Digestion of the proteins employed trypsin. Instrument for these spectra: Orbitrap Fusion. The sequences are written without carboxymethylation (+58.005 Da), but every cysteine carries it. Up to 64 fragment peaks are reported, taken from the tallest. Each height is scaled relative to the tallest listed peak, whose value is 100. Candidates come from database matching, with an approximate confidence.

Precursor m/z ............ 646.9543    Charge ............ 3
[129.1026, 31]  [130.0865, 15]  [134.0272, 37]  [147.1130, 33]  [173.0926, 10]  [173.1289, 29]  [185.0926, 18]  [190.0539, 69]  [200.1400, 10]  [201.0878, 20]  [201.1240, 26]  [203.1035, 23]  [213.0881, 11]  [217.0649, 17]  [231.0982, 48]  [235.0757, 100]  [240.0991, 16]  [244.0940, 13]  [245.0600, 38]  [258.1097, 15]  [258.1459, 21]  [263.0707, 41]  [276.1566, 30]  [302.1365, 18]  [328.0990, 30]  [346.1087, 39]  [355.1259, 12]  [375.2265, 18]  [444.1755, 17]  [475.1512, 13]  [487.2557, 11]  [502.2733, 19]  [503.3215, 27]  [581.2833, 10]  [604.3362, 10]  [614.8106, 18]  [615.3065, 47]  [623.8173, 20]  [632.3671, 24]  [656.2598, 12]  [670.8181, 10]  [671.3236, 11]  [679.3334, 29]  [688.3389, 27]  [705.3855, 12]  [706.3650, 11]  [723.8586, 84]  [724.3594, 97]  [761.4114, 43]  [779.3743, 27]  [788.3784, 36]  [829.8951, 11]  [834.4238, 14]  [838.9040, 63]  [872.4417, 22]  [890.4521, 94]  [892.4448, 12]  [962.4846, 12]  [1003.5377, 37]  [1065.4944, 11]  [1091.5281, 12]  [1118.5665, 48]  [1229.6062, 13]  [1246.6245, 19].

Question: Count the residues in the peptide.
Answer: 16 residues long.

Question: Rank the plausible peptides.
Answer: CTTEAEQDIEEEKVEK
How sure: high, 99%
Alternatives: nothing close

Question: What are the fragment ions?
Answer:
* 235.0757 = a2
* 724.3594 = y12^2+ M+1
* 890.4521 = y7
* 723.8586 = y12^2+
* 838.9040 = y14^2+
* 1118.5665 = y9
* 231.0982 = TE internal
* 615.3065 = y10-NH3^2+
* 761.4114 = y6
* 263.0707 = b2
* 346.1087 = b3-H2O
* 245.0600 = b2-H2O
* 1003.5377 = y8
* 134.0272 = a1
* 788.3784 = y13^2+
* 147.1130 = y1
* 129.1026 = y1-H2O
* 276.1566 = y2
* 679.3334 = y11-H2O^2+
* 688.3389 = y11^2+
* 503.3215 = y4
* 779.3743 = y13-H2O^2+
* 632.3671 = y5
* 203.1035 = TT internal
* 872.4417 = y7-H2O
* 258.1459 = y2-H2O
* 201.0878 = EA internal
* 623.8173 = y10^2+
* 502.2733 = y8^2+
* 1246.6245 = y10
* 302.1365 = TEA internal
* 375.2265 = y3
* 614.8106 = y10-H2O^2+
* 185.0926 = TT-H2O internal
* 444.1755 = AEQD internal
* 240.0991 = EQ-H2O internal
* 130.0865 = y1-NH3
* 258.1097 = EQ internal
* 244.0940 = QD internal
* 1229.6062 = y10-NH3
* 475.1512 = b4-H2O
* 829.8951 = y14-H2O^2+
* 213.0881 = TE-H2O internal
* 173.0926 = EA-CO internal

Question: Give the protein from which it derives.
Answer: RELT-like protein 1 (RELL1, Q8IUW5), residues 88 to 103.

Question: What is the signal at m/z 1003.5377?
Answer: That's y8 at m/z 1003.5377, in other words the last 8 residues (IEEEKVEK), charge 1+.

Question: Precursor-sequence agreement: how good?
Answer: That is an error of -0.1 ppm, since the calculated m/z is 646.9543.